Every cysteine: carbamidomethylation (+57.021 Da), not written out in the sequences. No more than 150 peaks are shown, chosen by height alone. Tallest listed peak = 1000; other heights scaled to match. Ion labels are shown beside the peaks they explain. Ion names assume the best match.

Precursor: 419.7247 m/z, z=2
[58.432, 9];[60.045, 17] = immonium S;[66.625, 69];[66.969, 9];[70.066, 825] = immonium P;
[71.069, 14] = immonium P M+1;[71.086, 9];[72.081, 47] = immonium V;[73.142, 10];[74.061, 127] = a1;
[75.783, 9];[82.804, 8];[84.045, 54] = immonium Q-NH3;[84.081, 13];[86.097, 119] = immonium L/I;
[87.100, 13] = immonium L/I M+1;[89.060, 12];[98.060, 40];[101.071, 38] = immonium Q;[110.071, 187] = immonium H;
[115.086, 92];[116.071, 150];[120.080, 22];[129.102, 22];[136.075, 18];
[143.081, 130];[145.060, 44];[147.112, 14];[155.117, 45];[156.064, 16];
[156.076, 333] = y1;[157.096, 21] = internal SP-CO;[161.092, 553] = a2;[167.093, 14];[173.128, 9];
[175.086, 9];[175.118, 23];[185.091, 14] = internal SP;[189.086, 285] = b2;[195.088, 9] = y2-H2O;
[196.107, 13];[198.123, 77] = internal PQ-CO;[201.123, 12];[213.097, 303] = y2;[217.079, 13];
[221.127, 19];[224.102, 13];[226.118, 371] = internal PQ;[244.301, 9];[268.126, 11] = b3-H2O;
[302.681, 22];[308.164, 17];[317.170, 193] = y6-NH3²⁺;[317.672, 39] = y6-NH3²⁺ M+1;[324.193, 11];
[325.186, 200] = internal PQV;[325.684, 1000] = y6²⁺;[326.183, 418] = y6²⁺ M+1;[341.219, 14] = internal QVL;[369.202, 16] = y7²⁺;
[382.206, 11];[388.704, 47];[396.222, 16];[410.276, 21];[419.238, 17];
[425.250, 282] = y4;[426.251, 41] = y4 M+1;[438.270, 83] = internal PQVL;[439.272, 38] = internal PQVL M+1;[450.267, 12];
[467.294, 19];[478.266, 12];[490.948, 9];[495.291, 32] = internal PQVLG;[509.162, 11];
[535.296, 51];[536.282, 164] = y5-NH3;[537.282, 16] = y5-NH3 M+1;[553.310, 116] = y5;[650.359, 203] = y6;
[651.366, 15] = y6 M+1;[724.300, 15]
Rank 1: TSPQVLGH
Confidence in the match: confident
Modifications: none; Molecular formula: C36H59N11O12; Calculated mass: 837.4345 Da; Mass error: +0.5 ppm; Cleavages seen: 6 of 7; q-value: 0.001; Taxon: Mus musculus; Peptide ends: one end was not made by the enzyme; Residues the ladder does not order: V5-L6

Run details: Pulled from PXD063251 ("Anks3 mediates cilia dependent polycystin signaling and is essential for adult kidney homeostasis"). This sample is of Mus musculus origin. Sample conditions: strain: Pkd1 flox/flox; Pax8rtTA; TetOCre; material: primary kidney cell culture; extract: anti-Anks3 immunoprecipitate, 75 kDa gel band. For digestion, trypsin was used. The experiment used Q Exactive Plus as its mass spectrometer.